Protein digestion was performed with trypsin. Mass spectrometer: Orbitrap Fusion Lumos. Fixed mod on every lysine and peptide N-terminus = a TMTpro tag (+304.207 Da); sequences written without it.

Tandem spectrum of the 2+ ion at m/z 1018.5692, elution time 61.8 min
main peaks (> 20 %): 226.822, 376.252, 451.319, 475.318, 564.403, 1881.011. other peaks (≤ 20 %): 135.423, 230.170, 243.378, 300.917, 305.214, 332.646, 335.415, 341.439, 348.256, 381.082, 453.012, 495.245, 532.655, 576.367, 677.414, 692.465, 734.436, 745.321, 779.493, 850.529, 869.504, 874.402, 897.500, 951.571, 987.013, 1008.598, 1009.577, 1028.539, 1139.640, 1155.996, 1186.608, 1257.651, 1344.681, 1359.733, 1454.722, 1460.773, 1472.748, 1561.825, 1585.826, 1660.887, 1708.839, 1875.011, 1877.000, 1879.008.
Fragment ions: intact tag = 305.21, a1 = 348.26, b1 = 376.25, y1 = 451.32, b2 = 475.32, y2 = 564.40, b3 = 576.37, b4 = 677.41, y3 = 692.47, b5 = 734.44, y4 = 779.49, y5 = 850.53, a6 = 869.50, b6 = 897.50, y6 = 951.57, y7 = 1008.60, b7 = 1028.54, y8 = 1139.64, b9 = 1186.61, b10 = 1257.65, b11 = 1344.68, y10 = 1359.73, b12-H2O = 1454.72, y11 = 1460.77, b12 = 1472.75, y12 = 1561.83, b13 = 1585.83, y13 = 1660.89
Candidate: AVTTGYMGTASQIK [0.99]
Modifications: only the fixed ones | Elemental formula: C77[13C]14H152N18[15N]4O27S | Calculated mass: 2035.1269 Da | Precursor mass error: -1.5 ppm | Matched intensity: 55% | Bond coverage: 13 of 13 | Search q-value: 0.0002 | Precursor neutral mass: 2035.124 Da